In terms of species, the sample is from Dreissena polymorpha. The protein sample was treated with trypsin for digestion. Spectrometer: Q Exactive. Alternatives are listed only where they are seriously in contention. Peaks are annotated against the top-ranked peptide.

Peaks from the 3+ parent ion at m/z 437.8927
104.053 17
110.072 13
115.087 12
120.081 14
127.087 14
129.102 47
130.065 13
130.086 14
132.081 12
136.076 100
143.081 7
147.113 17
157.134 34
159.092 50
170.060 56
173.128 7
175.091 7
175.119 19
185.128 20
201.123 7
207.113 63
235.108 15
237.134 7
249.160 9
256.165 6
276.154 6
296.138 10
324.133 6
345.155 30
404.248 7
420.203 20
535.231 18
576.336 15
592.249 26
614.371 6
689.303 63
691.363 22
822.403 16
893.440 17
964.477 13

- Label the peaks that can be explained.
  immonium M = 104.053, y1-H2O = 129.102, y1-NH3 = 130.086, immonium Y = 136.076, y1 = 147.113, a2 = 207.113, b2 = 235.108, internal IAA = 256.165, y2 = 276.154, y3 = 404.248, y5 = 576.336, y6 = 691.363, y7 = 822.403, y8 = 893.440, y9 = 964.477

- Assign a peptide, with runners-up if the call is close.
  AYIAAMDTAKEK (99%)

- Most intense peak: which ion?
  Peak m/z 136.076 -> immonium Y: the immonium ion of tyrosine.

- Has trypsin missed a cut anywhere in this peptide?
  The chain stayed uncut after K10, which makes 1.